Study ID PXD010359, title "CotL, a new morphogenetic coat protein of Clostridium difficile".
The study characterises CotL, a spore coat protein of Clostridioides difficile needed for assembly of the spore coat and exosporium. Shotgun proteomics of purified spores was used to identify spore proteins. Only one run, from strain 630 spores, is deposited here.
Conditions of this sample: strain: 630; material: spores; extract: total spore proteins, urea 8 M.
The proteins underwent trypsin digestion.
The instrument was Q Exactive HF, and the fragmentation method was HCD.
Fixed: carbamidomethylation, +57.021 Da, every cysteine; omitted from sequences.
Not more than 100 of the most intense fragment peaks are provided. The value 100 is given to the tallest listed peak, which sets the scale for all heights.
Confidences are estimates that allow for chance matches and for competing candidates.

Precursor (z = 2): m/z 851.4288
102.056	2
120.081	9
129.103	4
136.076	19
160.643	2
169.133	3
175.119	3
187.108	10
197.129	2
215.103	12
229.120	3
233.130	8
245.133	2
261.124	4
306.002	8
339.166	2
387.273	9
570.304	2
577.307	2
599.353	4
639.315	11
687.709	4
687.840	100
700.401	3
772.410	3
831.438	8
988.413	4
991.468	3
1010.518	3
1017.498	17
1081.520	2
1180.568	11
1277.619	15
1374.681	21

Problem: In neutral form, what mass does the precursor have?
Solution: 1700.843 Da, which is the difference m/z − 1.00728 multiplied by 2.

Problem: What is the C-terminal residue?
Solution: Arginine (R)

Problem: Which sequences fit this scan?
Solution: DVIPPYGEMTPDVLR [high, 99%]

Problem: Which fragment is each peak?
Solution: imm(E) (102.06), imm(Y) (136.08), y1 (175.12), a2 (187.11), b2 (215.10), int PY-CO (233.13), int PY (261.12), y3 (387.27), y5 (599.35), y11++ (639.32), y12++ (687.84), y6 (700.40), y7 (831.44), y9 (1017.50), y10 (1180.57), y11 (1277.62), y12 (1374.68)

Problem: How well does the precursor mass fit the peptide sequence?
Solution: A theoretical m/z of 851.4295 puts the error at -0.8 ppm.

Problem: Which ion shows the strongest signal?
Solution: The identity of the m/z 687.840 peak is y12++: the last 12 residues (PPYGEMTPDVLR), charge 2+.

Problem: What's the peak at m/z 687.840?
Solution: m/z 687.840 is labelled y12++, which refers to the last 12 residues (PPYGEMTPDVLR), charge 2+.

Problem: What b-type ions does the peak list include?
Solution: b2.